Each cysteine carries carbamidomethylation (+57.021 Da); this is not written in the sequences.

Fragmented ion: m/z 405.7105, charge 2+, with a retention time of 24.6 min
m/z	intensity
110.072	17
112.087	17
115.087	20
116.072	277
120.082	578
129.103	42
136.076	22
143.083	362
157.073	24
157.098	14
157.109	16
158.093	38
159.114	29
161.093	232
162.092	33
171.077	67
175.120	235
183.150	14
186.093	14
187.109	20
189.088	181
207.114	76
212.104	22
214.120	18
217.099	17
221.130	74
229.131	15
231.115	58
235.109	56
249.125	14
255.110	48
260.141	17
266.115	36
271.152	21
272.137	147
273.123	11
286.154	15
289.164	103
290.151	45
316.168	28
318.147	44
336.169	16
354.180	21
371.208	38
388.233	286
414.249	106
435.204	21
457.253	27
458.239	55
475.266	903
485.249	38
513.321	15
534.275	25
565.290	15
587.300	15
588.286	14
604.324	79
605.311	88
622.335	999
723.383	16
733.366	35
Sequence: STFSVNR - 99%
Molecular formula: C34H55N11O12
Theoretical neutral mass: 809.4032 Da
Precursor mass error: +4.0 ppm
Measured neutral mass: 809.406 Da
Annotated peaks: {"175.120": "y(1)", "289.164": "y(2)", "388.233": "y(3)", "475.266": "y(4)", "622.335": "y(5)", "723.383": "y(6)", "189.088": "b(2)", "157.109": "y(1)-18", "158.093": "y(1)-17", "271.152": "y(2)-18", "272.137": "y(2)-17", "371.208": "y(3)-17", "457.253": "y(4)-18", "458.239": "y(4)-17", "229.131": "y(4)-18(2+)", "604.324": "y(5)-18", "605.311": "y(5)-17", "171.077": "b(2)-18", "318.147": "b(3)-18", "161.093": "a(2)", "159.114": "internal SV-28", "187.109": "internal SV", "207.114": "internal FS-28", "214.120": "internal VN", "217.099": "internal FS-18", "221.130": "internal TF-28", "231.115": "internal TF-18", "235.109": "internal FS", "249.125": "internal TF", "112.087": "R-17 immonium", "120.082": "F immonium"}

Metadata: Sample from Homo sapiens. Proteins were cut into peptides with trypsin. For these spectra the fragmentation method was HCD.